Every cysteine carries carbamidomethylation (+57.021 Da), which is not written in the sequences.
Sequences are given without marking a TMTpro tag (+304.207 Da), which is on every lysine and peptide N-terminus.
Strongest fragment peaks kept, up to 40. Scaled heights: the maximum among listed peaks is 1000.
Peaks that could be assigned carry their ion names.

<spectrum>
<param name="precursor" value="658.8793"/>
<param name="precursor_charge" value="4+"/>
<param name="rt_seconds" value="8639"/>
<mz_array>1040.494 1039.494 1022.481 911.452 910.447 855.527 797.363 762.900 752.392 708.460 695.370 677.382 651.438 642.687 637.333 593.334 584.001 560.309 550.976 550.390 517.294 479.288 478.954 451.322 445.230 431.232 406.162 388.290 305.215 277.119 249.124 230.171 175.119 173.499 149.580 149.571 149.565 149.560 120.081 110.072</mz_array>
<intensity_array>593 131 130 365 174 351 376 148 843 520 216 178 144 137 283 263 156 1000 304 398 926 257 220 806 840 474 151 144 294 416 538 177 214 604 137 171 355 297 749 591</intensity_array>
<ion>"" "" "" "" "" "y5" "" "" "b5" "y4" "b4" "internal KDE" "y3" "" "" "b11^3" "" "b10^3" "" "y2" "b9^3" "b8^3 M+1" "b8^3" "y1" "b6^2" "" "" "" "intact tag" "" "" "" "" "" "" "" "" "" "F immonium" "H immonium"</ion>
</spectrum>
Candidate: EFGGGHIKDEVFGTVK
Est. probability: 99%
Mods: only the fixed ones | Elemental formula: C102[13C]21H193N23[15N]6O33 | Monoisotopic mass: 2631.4842 Da | Precursor mass error: +1.5 ppm | Bond coverage: 11 of 15 | Protein match: Twinfilin-1 (Twf1, Q91YR1) | Protein positions: 111-126 | Organism: Mus musculus | Measured neutral mass: 2631.488 Da | Order not shown by the fragments: E1-G4, I7-K8

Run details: In terms of species, the sample is from Mus musculus. For digestion, trypsin was used. Measured on Orbitrap Fusion (HCD).